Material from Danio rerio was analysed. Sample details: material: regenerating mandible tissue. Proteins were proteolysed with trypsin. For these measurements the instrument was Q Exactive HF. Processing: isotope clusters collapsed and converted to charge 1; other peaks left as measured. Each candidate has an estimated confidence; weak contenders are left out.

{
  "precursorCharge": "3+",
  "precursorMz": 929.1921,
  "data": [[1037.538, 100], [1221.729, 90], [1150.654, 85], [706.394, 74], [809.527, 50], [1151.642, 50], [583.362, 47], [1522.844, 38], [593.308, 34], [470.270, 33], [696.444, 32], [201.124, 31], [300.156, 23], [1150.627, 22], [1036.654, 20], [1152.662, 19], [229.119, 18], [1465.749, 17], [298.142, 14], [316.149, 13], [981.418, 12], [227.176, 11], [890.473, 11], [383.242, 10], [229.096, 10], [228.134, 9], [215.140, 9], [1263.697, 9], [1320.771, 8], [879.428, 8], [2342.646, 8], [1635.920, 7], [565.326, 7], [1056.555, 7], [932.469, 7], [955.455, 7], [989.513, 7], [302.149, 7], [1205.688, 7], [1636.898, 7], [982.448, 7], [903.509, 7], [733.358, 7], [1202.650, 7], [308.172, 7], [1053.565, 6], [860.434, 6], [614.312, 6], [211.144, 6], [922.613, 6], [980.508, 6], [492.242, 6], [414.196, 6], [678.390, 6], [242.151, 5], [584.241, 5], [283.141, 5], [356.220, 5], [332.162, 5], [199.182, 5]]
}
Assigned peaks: 383.242 y3 +HVK, 470.270 y4 +S, 583.362 y5 +I, 696.444 y6 +I, 809.527 y7 +L, 922.613 y8 +L, 1036.654 y9 +N, 1221.729 y11 +AN, 1522.844 y14 +SDV, 1635.920 y15 +L, 229.119 b2 +DI, 300.156 b3 +A, 593.308 b6 +VGH, 706.394 b7 +I, 890.473 b9 +PS, 1037.538 b10 +F, 1150.627 b11 +I, 1263.697 b12 +L, 1465.749 b14 +SD, 932.469 b18++, 980.508 b19-NH3++, 201.124 a2, 678.390 a7, 199.182 int(IL-CO), 211.144 int(IP), 227.176 int(IL), 228.134 int(NL), 298.142 int(LSD-H2O), 308.172 int(GHI), 316.149 int(LSD), 332.162 int(PSF)
Best match: DIAVGHIPSFILSDVANNLLIISHVK
Chance of being right: 0.99
Elemental formula: C128H209N33O36
Calculated mass: 2784.5538 Da
Share of listed intensity explained: 69%
Cleavages seen: 17 of 25
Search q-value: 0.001
From protein: Leucine-rich PPR motif-containing protein, mitochondrial (lrpprc, A0A8N1TT16)
Taxon: Danio rerio
Measured neutral mass: 2784.554 Da
Order not shown by the fragments: D1-I2, V4-H6, P8-S9, S13-D14, A16-N17, H24-K26